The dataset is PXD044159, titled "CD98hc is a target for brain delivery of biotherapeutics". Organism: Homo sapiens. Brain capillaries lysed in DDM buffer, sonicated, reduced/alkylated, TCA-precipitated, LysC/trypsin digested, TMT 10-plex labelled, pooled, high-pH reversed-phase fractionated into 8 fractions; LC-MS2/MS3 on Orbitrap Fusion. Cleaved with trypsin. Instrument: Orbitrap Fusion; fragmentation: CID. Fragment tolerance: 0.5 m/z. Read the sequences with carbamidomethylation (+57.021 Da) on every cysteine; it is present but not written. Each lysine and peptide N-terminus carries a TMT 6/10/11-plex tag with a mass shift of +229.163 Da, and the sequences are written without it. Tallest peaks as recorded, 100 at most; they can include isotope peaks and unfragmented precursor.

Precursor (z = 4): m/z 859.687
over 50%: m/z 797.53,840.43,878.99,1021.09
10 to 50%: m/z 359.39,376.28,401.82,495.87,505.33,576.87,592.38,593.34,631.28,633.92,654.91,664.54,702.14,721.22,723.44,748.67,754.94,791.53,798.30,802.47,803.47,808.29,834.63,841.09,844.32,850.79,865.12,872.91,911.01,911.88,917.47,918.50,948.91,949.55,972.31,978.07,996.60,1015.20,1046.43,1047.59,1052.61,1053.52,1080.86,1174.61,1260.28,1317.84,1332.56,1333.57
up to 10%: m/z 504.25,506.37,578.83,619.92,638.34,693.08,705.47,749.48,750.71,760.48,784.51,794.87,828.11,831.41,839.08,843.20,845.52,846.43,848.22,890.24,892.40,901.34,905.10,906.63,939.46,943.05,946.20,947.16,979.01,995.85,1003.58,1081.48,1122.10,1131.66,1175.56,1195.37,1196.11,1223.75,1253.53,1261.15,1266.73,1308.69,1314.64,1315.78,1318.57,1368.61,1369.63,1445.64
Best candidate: TRDDSADYIPHDIYVIGTQEDPLSEK (very high, 99%)
Modified residues: only the fixed ones
Theoretical neutral mass: 3434.7247 Da
Matched intensity: 58%
Measured neutral mass: 3434.719 Da
Order not fixed by the main ion series: T1-D4, S5-D7, Y8-I9, P10-D12, Y14-V15
Assignments: b4^2 (359.39); y1 (376.28); y5^2 (401.82); b7^2 (495.87); y2 (505.33); y3 (592.38); y3 M+1 (593.34); b9^2 (633.92); y9^2 (638.34); b15^3 (664.54); b16^3 (702.14); y4 (705.47); y5-18 (784.51); b19^3 (797.53); y5 (802.47); y5 M+1 (803.47); b20^3 (840.43); b13^2 (865.12); b21^3 (878.99); y14^2 (911.01); y6 (917.47); y6 M+1 (918.50); b23^3 (948.91); b25^3 (1021.09); y7 (1046.43); y7 M+1 (1047.59); b16^2 (1052.61); b18^2 (1131.66); y8 (1174.61); y8 M+1 (1175.56); y19^2 (1223.75); b20^2 (1260.28); b9 (1266.73); y10-18 (1314.64); b21^2 (1317.84); y10 (1332.56); y10 M+1 (1333.57); y11 (1445.64)